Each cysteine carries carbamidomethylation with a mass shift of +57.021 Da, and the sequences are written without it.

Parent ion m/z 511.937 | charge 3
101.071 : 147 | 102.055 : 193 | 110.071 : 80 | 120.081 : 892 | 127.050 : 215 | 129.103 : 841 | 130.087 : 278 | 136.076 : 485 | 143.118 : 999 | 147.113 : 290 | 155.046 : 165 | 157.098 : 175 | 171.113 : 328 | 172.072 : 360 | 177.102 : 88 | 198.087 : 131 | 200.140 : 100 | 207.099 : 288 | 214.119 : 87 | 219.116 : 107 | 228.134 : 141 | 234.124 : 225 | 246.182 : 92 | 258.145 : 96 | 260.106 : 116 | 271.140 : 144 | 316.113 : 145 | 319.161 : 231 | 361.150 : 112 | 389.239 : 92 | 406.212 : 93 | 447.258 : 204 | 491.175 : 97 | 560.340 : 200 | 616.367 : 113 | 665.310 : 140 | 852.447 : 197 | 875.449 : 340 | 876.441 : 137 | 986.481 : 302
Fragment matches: 101.07 -> Q immonium; 102.06 -> E immonium; 120.08 -> F immonium; 129.10 -> y1-H2O; 130.09 -> y1-NH3; 143.12 -> a2; 147.11 -> y1; 157.10 -> int. GV; 171.11 -> b2; 214.12 -> int. VN; 271.14 -> int. GVN; 316.11 -> int. GEE; 319.16 -> y3; 447.26 -> y4; 560.34 -> y5; 875.45 -> y8; 986.48 -> y9-NH3
First choice: LGVNFQGEEIKGDK
Confidence: probable, 90%
Calculated monoisotopic mass: 1532.7835 Da
Bond coverage: 6 of 13
Source protein: Modulator of DNA gyrase (TPE_2008, S5ZPD5)
Stretches of unproven order: L1-G2, V3-Q6, G7-E9, G12-D13

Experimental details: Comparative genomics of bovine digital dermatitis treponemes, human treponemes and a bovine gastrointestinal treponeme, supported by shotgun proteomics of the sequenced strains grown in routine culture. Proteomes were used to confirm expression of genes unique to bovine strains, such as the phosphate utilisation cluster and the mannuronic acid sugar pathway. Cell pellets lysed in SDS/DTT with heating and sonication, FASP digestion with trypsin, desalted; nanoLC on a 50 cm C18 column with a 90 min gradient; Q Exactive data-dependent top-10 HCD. The sample: organism: Treponema pedis; material: cell pellet. Cleaved with trypsin. Spectra were acquired on Q Exactive.